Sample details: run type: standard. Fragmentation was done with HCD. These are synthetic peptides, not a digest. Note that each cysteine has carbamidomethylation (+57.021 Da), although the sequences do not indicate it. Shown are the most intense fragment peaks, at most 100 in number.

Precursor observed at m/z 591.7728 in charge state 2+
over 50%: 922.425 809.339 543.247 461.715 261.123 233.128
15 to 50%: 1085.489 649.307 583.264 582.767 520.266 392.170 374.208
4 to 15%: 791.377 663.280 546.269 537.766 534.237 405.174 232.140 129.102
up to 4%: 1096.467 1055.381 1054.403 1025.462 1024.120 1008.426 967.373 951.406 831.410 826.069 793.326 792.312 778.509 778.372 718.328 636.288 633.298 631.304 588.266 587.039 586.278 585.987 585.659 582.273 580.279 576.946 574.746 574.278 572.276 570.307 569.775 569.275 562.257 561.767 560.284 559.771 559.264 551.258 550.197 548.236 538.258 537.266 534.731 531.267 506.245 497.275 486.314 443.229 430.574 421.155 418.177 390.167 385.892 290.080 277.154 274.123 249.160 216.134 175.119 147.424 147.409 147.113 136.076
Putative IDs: {"PYICEKCGR": "99%"}
Modifications: only the fixed ones; Chemical formula: C49H79N15O15S2; Error: -0.9 ppm; Share of listed intensity explained: 87%; Bond coverage: 8 of 8; Observed mass: 1181.531 Da
Labelled peaks:
| m/z | ion |
|---|---|
| 136.076 | imm(Y) |
| 175.119 | y1 |
| 232.140 | y2 |
| 233.128 | a2 |
| 249.160 | internal YI-CO |
| 261.123 | b2 |
| 274.123 | internal IC |
| 277.154 | internal YI |
| 290.080 | internal CE |
| 374.208 | b3 |
| 392.170 | y3 |
| 405.174 | y6++ |
| 418.177 | internal CEK |
| 461.715 | y7++ |
| 506.245 | a4 |
| 520.266 | y4 |
| 534.237 | b4 |
| 534.731 | y8-NH3++ |
| 543.247 | y8++ |
| 582.767 | precursor-H2O++ |
| 583.264 | precursor-NH3++ |
| 631.304 | y5-H2O |
| 649.307 | y5 |
| 663.280 | b5 |
| 791.377 | b6 |
| 792.312 | y6-NH3 |
| 809.339 | y6 |
| 922.425 | y7 |
| 951.406 | b7 |
| 1008.426 | b8 |
| 1085.489 | y8 |